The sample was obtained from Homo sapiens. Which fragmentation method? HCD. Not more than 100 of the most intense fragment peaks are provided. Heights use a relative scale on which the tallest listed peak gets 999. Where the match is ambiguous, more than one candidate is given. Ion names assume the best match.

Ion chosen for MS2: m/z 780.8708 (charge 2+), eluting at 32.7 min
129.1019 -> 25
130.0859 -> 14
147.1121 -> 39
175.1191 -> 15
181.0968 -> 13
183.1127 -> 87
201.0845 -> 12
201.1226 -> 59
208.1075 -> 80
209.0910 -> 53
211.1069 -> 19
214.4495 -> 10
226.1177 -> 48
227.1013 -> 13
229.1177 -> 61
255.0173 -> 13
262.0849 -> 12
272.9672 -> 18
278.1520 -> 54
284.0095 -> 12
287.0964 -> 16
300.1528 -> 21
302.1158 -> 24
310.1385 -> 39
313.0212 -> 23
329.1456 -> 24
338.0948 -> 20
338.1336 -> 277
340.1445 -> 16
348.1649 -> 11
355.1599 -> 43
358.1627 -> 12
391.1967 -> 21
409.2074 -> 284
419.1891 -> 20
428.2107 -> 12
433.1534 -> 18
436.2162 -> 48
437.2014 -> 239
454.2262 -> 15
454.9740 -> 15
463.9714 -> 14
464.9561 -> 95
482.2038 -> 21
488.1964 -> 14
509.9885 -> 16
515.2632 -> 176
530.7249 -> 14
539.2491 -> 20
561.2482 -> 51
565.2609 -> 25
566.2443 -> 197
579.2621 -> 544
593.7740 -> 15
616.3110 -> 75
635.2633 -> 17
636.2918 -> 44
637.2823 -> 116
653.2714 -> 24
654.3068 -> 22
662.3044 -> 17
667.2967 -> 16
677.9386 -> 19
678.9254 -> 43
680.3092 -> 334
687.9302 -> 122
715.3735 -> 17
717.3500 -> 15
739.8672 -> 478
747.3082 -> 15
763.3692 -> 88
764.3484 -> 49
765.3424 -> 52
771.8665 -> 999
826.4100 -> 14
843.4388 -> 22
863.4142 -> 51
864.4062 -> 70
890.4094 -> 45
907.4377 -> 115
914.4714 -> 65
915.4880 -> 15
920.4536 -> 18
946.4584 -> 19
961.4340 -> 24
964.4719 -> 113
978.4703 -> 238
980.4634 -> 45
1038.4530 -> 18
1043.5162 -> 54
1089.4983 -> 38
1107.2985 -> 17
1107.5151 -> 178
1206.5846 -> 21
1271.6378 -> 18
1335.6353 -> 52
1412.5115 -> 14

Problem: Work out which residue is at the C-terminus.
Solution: Lysine (K)

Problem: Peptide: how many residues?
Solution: Its length is 14 residues.

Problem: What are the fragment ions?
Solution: 129.1019 [y(1)-18], 130.0859 [y(1)-17], 147.1121 [y(1)], 183.1127 [int. VT-18], 201.0845 [int. EA], 201.1226 [int. VT], 208.1075 [b(2)-18], 209.0910 [b(2)-17], 211.1069 [int. EV-18], 226.1177 [b(2)], 227.1013 [int. PE], 229.1177 [int. EV], 278.1520 [y(2)], 300.1528 [int. VEA], 302.1158 [int. PGM(ox)], 329.1456 [int. EAQ], 338.1336 [b(3)-17], 355.1599 [b(3)], 428.2107 [int. VEAQ], 433.1534 [int. PGM(ox)M], 436.2162 [b(4)-18], 437.2014 [b(4)-17], 454.2262 [b(4)], 482.2038 [y(4)], 515.2632 [y(5)-64], 565.2609 [b(5)-18], 566.2443 [b(5)-17], 579.2621 [y(5)], 616.3110 [y(6)-64], 636.2918 [b(6)-18], 637.2823 [b(6)-17], 654.3068 [b(6)], 662.3044 [y(6)-18], 680.3092 [y(6)], 715.3735 [y(7)-64], 764.3484 [b(7)-18], 765.3424 [b(7)-17], 771.8665 [parent-18^2], 843.4388 [y(8)-64], 863.4142 [b(8)-18], 864.4062 [b(8)-17], 890.4094 [y(8)-17], 907.4377 [y(8)], 914.4714 [y(9)-64], 961.4340 [y(9)-17], 964.4719 [b(9)-18], 978.4703 [y(9)], 1043.5162 [y(10)-64], 1089.4983 [y(10)-18], 1107.5151 [y(10)], 1206.5846 [y(11)], 1335.6353 [y(12)]

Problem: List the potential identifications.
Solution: QPEVEAQVTPGM(ox)MK
Match confidence: 95%

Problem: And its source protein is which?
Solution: Thioredoxin domain-containing protein 3 (NME8, Q8N427), residues 255 to 268.

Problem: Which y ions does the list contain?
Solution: y1, y2, y4, y5, y6, y8, y9, y10, y11 and y12.